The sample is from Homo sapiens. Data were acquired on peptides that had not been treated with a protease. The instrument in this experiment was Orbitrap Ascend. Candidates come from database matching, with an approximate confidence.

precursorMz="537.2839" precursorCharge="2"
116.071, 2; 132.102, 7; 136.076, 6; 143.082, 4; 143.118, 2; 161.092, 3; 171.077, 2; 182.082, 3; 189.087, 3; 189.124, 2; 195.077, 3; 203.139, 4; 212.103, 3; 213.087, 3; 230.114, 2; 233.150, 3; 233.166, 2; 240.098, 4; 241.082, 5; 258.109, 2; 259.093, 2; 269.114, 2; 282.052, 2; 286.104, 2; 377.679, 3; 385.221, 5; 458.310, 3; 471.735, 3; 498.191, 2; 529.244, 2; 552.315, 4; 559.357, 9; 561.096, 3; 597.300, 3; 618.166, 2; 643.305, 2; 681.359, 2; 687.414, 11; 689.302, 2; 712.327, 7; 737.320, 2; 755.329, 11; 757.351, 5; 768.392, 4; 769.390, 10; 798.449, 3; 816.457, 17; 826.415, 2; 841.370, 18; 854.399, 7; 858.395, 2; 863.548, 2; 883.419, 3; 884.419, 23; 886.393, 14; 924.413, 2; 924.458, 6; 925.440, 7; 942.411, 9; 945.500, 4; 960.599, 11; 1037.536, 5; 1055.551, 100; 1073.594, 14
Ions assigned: 132.10 y1 +L; 203.14 y2 +A; 458.31 y4 +RV; 559.36 y5 +T; 687.41 y6 +Q; 816.46 y7 +E; 945.50 y8 +E; 258.11 b2 +QE; 471.74 b8^2; 798.45 y7-H2O; 240.10 b2-H2O; 241.08 b2-NH3; 755.33 b6-NH3; 377.68 b6-H2O^2; 854.40 b7-NH3; 924.46 b8-H2O; 925.44 b8-NH3; 230.11 a2
Candidate: QEEQTRVAL (99%)
PTMs: none
Error: +1.8 ppm
Intensity explained: 26%
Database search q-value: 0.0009
From protein: Centrosomal protein of 55 kDa (CEP55, Q53EZ4)
Position in protein: 343-351
Stretches of unproven order: R6-V7
Likely also present: STDSETLRY/2 at m/z 536.25, with 182.08 y1; 189.09 b2; 552.32 y4; 681.36 y5; 768.39 y6; 883.42 y7